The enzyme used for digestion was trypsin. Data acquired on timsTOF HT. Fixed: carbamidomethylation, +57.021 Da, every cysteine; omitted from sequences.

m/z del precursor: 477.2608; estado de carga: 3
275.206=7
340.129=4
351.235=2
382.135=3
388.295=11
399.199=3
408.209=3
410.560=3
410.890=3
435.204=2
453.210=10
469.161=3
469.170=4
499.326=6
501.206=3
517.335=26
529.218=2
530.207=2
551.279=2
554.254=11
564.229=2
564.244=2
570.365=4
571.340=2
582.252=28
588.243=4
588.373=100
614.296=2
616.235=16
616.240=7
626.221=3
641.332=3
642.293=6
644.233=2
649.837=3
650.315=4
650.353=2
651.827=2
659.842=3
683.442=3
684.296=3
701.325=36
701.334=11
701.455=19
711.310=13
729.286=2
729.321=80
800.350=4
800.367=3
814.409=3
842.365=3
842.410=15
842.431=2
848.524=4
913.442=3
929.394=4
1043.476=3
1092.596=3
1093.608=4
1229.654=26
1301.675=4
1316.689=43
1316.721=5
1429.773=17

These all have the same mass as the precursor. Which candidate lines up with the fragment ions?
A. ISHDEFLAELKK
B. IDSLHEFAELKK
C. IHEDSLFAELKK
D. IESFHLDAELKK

(A)
Matched b and y ion counts: 15 for A, 7 for B, 9 for C and 8 for D.

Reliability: 99%
Annotated peaks: 275.21 (y2), 340.13 (int SHD), 351.24 (y6^2), 382.14 (int HDE), 388.30 (y3), 435.20 (b4-H2O), 453.21 (b4), 469.17 (int SHDE), 499.33 (y4-H2O), 517.34 (y4), 554.25 (a5), 564.24 (b5-H2O), 570.37 (y5-H2O), 582.25 (b5), 588.37 (y5), 649.84 (y11-H2O^2), 683.44 (y6-H2O), 701.33 (a6), 701.46 (y6), 711.31 (b6-H2O), 729.32 (b6), 814.41 (a7), 842.41 (b7), 848.52 (y7), 913.44 (b8), 1092.60 (y9), 1093.61 (y9+i), 1229.65 (y10), 1316.69 (y11), 1429.77 (precursor)